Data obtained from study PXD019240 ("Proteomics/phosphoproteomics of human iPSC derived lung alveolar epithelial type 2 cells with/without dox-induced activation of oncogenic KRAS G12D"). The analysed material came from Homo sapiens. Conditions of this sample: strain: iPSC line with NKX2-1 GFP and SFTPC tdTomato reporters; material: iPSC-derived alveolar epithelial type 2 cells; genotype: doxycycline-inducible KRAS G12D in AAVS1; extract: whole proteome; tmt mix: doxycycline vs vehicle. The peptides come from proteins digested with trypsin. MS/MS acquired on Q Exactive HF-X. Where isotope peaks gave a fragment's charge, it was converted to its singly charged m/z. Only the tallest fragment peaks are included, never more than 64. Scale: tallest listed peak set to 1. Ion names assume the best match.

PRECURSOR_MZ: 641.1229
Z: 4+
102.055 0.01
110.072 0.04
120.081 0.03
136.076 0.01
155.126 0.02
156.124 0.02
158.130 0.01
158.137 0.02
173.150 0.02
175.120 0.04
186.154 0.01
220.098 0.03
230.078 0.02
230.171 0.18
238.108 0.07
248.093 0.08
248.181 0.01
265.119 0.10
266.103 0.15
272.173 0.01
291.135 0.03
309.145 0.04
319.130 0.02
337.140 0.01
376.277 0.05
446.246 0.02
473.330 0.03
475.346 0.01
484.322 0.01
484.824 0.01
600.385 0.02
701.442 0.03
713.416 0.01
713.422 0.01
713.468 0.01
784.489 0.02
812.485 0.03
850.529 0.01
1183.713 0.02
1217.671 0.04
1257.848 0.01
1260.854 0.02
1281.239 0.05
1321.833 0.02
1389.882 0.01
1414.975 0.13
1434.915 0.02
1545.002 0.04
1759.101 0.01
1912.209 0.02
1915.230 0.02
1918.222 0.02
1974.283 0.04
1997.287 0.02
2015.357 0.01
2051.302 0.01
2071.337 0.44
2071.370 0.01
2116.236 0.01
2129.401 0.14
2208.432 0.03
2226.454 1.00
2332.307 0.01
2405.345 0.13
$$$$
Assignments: 376.277 y1 +K[TMT6plex]; 475.346 y2 +V; 701.442 y4 +PE; 1545.002 y7 +EK[TMT6plex]K[TMT6plex]; 1759.101 y9 +VD; 2116.236 y12 +PME; 446.246 b2 +[TMT6plex]-SE; 1281.239 prec²⁺; 102.055 immonium E; 230.171 cleaved tag
Possible peptides:
#1 [TMT6plex]-SEPMEVDEK[TMT6plex]K[TMT6plex]PEVK[TMT6plex]	0.90
Modified residues: a TMT 6/10/11-plex tag on the N-terminus, a TMT 6/10/11-plex tag on K9, a TMT 6/10/11-plex tag on K10 and a TMT 6/10/11-plex tag on K14
Theoretical neutral mass: 2560.4594 Da
Intensity explained: 12%
Protein match: CREB-binding protein (CREBBP, Q92793)
Protein positions: 1043-1056
Protein's organism: Homo sapiens